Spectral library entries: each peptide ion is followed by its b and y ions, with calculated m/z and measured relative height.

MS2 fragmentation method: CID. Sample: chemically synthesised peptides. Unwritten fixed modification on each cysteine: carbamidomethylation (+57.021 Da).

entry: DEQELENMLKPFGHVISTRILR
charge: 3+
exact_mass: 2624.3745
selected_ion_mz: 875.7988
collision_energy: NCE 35
peak_mz: [373.135, 401.287, 429.780, 479.314, 502.178, 547.843, 557.388, 576.354, 615.262, 649.888, 658.436, 664.314, 698.415, 737.848, 744.305, 745.468, 762.462, 766.359, 819.004, 834.888, 858.552, 884.524, 940.964, 941.546, 957.620, 984.480, 989.388, 1006.067, 1035.004, 1062.609, 1094.679, 1102.472, 1113.055, 1127.130, 1151.701, 1169.597, 1191.160, 1226.139, 1395.822]
intensity: [6, 2, 2, 4, 13, 4, 2, 6, 7, 5, 2, 1, 80, 2, 7, 12, 40, 3, 75, 6, 26, 21, 4, 99, 4, 4, 13, 100, 3, 69, 3, 6, 3, 42, 2, 4, 6, 5, 3]
label: ["b3", "y3", "y7^2+", "y8^2+", "b4", "y9^2+", "y4", "y10^2+", "b5", "y11^2+", "y5", "b11^2+", "y12^2+", "b12^2+", "b6", "y6", "y13^2+", "b13^2+", "y14^2+", "b14^2+", "y7", "y15^2+", "b16^2+", "y16^2+", "y8", "b17^2+", "b8", "y17^2+", "b18^2+", "y18^2+", "y9", "b9", "b19^2+", "y19^2+", "y10", "b20^2+", "y20^2+", "b21^2+", "y12"]

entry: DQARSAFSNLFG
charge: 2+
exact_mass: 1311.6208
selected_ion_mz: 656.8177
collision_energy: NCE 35
peak_mz: [223.108, 315.130, 336.192, 450.235, 471.231, 489.225, 537.267, 545.767, 558.263, 619.302, 629.300, 684.335, 776.369, 842.404, 863.401, 977.444, 1069.542, 1090.528]
intensity: [9, 2, 2, 2, 4, 5, 28, 68, 2, 100, 10, 4, 16, 2, 6, 7, 2, 38]
label: ["y2", "b3", "y3", "y4", "b4", "b9^2+", "y5", "b10^2+", "b5", "b11^2+", "b6", "y6", "b7", "y8", "b8", "b9", "y10", "b10"]

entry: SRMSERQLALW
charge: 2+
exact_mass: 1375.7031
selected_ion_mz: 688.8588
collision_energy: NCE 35
peak_mz: [205.097, 244.140, 296.131, 318.181, 374.182, 375.181, 389.218, 438.211, 462.213, 494.753, 501.772, 502.302, 530.272, 567.292, 586.814, 591.255, 630.361, 645.343, 747.357, 786.462, 915.505, 988.499, 1002.537, 1059.536, 1133.577, 1172.620]
intensity: [9, 8, 4, 19, 11, 6, 2, 11, 8, 15, 4, 6, 75, 4, 100, 47, 4, 6, 11, 45, 6, 4, 15, 8, 36, 6]
label: ["y1", "b2", "b5^2+", "y2", "b6^2+", "b3", "y3", "b7^2+", "b4", "b8^2+", "y8^2+", "y4", "b9^2+", "y9^2+", "b10^2+", "b5", "y5", "y10^2+", "b6", "y6", "y7", "b8", "y8", "b9", "y9", "b10"]

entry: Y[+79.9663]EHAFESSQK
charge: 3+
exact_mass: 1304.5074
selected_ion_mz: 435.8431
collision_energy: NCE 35
peak_mz: [147.113, 225.121, 275.171, 289.643, 362.203, 363.177, 364.626, 373.080, 398.695, 429.147, 449.235, 467.225, 472.663, 510.138, 516.179, 531.746, 578.278, 580.208, 581.176, 728.244, 857.287]
intensity: [4, 15, 3, 8, 22, 12, 20, 9, 3, 40, 100, 15, 16, 3, 2, 3, 26, 2, 17, 30, 8]
label: ["y1", "y4^2+", "y2", "y5^2+", "y3", "y6^2+", "b5^2+", "b2", "y7^2+", "b6^2+", "y4", "y8^2+", "b7^2+", "b3", "b8^2+", "y9^2+", "y5", "b9^2+", "b4", "b5", "b6"]

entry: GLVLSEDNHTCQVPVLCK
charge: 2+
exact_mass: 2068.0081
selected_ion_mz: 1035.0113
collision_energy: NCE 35
peak_mz: [307.143, 420.228, 470.297, 519.296, 599.340, 616.349, 678.332, 714.367, 715.417, 727.341, 735.845, 775.867, 800.366, 825.401, 828.410, 843.476, 881.943, 900.424, 949.959, 961.959, 965.469, 1003.506, 1066.516, 1104.554, 1226.547, 1241.613, 1354.606, 1355.656, 1453.674, 1470.683, 1550.727, 1599.725, 1649.795, 1686.757, 1762.879, 1799.841]
intensity: [5, 12, 4, 2, 1, 74, 3, 2, 9, 2, 2, 2, 3, 3, 1, 9, 2, 15, 8, 4, 11, 12, 7, 16, 4, 10, 15, 20, 100, 8, 1, 4, 16, 7, 11, 2]
label: ["y2", "y3", "b5", "y4", "b6", "y5", "y11^2+", "b7", "y6", "b13^2+", "y12^2+", "b14^2+", "y13^2+", "b15^2+", "b8", "y7", "b16^2+", "y15^2+", "y16^2+", "b17^2+", "b9", "y8", "b10", "y9", "b11", "y10", "b12", "y11", "b13", "y12", "b14", "y13", "b15", "y14", "b16", "y15"]

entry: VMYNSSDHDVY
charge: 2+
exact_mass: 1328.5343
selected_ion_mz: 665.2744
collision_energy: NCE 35
peak_mz: [231.116, 281.150, 394.180, 396.177, 467.690, 508.222, 525.203, 533.235, 550.220, 574.737, 595.254, 615.740, 648.262, 682.286, 735.294, 797.313, 822.326, 934.372, 936.369, 1049.399, 1099.433, 1148.468, 1230.473]
intensity: [18, 3, 5, 1, 2, 7, 28, 5, 32, 97, 4, 9, 9, 2, 9, 2, 17, 4, 21, 24, 59, 100, 3]
label: ["b2", "y2", "b3", "y3", "b8^2+", "b4", "b9^2+", "y4", "y9^2+", "b10^2+", "b5", "y10^2+", "y5", "b6", "y6", "b7", "y7", "b8", "y8", "b9", "y9", "b10", "y10"]

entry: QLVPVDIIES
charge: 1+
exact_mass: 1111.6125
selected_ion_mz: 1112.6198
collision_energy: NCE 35
peak_mz: [341.218, 438.271, 537.340, 576.288, 652.366, 765.451, 772.409, 871.477, 878.535, 1007.577]
intensity: [3, 2, 5, 2, 4, 25, 100, 15, 30, 35]
label: ["b3", "b4", "b5", "y5", "b6", "b7", "y7", "y8", "b8", "b9"]

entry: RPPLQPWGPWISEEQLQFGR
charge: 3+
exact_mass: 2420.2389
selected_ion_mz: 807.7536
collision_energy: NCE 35
peak_mz: [232.140, 345.208, 374.709, 379.209, 464.298, 466.759, 503.751, 507.267, 515.285, 547.267, 592.357, 603.809, 608.325, 620.352, 664.867, 708.383, 745.375, 748.410, 772.904, 773.886, 837.425, 875.489, 877.453, 901.455, 915.452, 932.510, 957.997, 1006.495, 1022.026, 1029.563, 1084.550, 1093.527, 1095.560, 1124.071, 1206.611, 1215.642, 1328.726, 1546.765]
intensity: [3, 1, 2, 45, 1, 3, 1, 45, 2, 5, 18, 2, 15, 24, 88, 22, 13, 22, 32, 17, 30, 8, 31, 47, 27, 11, 90, 14, 100, 2, 4, 44, 57, 22, 5, 7, 8, 2]
label: ["y2", "b6^2+", "y6^2+", "y3", "b4", "b8^2+", "y8^2+", "y4", "b9^2+", "y9^2+", "b5", "y10^2+", "b10^2+", "y5", "b11^2+", "b12^2+", "y12^2+", "y6", "b13^2+", "y13^2+", "b14^2+", "b7", "y7", "b15^2+", "y15^2+", "b8", "b16^2+", "y8", "b17^2+", "b9", "y18^2+", "y9", "b18^2+", "b19^2+", "y10", "b10", "b11", "y13"]

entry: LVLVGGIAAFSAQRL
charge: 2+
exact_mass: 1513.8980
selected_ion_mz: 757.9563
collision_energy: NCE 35
peak_mz: [288.203, 326.244, 396.722, 416.262, 425.312, 482.334, 487.299, 539.355, 574.331, 595.338, 651.880, 652.439, 692.409, 701.414, 721.399, 723.476, 792.436, 794.513, 863.473, 941.582, 976.557, 1028.614, 1033.579, 1090.600, 1099.651, 1189.669, 1227.710, 1302.753]
intensity: [7, 10, 2, 9, 7, 4, 24, 8, 43, 6, 14, 32, 100, 3, 45, 25, 43, 22, 60, 26, 8, 16, 18, 50, 5, 12, 9, 4]
label: ["y2", "b3", "y7^2+", "y3", "b4", "b5", "y4", "b6", "y5", "y12^2+", "y13^2+", "b7", "b14^2+", "y14^2+", "y6", "b8", "y7", "b9", "y8", "b10", "y9", "b11", "y10", "y11", "b12", "y12", "b13", "y13"]

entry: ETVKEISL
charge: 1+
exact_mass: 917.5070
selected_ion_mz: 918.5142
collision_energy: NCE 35
peak_mz: [330.166, 458.261, 461.261, 587.304, 589.356, 688.424, 700.388, 787.420, 789.472]
intensity: [2, 23, 1, 36, 20, 9, 100, 36, 8]
label: ["b3", "b4", "y4", "b5", "y5", "y6", "b6", "b7", "y7"]

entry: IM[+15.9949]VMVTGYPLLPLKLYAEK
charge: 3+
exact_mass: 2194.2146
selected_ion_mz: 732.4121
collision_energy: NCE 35
peak_mz: [261.127, 360.195, 481.289, 491.236, 510.256, 537.832, 590.304, 623.340, 642.900, 691.352, 724.432, 748.373, 752.942, 803.466, 843.490, 853.000, 864.519, 911.437, 918.521, 925.022, 960.540, 961.572, 968.055, 1025.062, 1041.573, 1074.656, 1121.573, 1284.793]
intensity: [6, 7, 4, 3, 1, 1, 4, 2, 6, 2, 7, 1, 7, 29, 2, 27, 2, 6, 40, 2, 3, 8, 100, 1, 6, 2, 1, 4]
label: ["b2", "b3", "y8^2+", "b4", "y4", "y9^2+", "b5", "y5", "y11^2+", "b6", "y12^2+", "b7", "y13^2+", "y14^2+", "b15^2+", "y15^2+", "y7", "b8", "y16^2+", "b16^2+", "b17^2+", "y8", "y17^2+", "b18^2+", "y18^2+", "y9", "b10", "y11"]

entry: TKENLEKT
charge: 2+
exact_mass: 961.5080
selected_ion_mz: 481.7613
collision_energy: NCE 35
peak_mz: [230.150, 248.160, 359.193, 377.203, 422.232, 431.237, 473.235, 490.287, 586.320, 604.330, 715.362, 733.373, 843.457, 861.468]
intensity: [37, 21, 21, 9, 28, 54, 96, 4, 17, 24, 100, 82, 29, 4]
label: ["b2", "y2", "b3", "y3", "b7^2+", "y7^2+", "b4", "y4", "b5", "y5", "b6", "y6", "b7", "y7"]

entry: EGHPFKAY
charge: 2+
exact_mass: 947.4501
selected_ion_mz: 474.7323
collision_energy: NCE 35
peak_mz: [182.081, 211.095, 253.118, 313.171, 324.130, 348.677, 381.700, 384.195, 410.211, 421.183, 528.282, 568.251, 625.334, 696.346, 767.383]
intensity: [30, 2, 16, 9, 49, 6, 85, 84, 33, 7, 5, 3, 100, 13, 20]
label: ["y1", "b4^2+", "y2", "y5^2+", "b3", "b6^2+", "y6^2+", "b7^2+", "y7^2+", "b4", "y4", "b5", "y5", "b6", "b7"]

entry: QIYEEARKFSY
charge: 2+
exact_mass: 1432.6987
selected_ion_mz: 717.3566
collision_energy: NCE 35
peak_mz: [242.150, 269.113, 405.213, 416.182, 450.732, 509.769, 515.254, 534.256, 544.277, 583.304, 596.785, 626.820, 653.327, 663.298, 700.378, 771.415, 890.437, 900.457, 1018.532, 1029.500, 1192.563]
intensity: [8, 8, 5, 13, 5, 5, 5, 5, 16, 39, 34, 45, 45, 11, 100, 16, 13, 18, 13, 13, 42]
label: ["b2", "y2", "b3", "y3", "y7^2+", "b8^2+", "y8^2+", "b4", "y4", "b9^2+", "y9^2+", "b10^2+", "y10^2+", "b5", "y5", "y6", "b7", "y7", "b8", "y8", "y9"]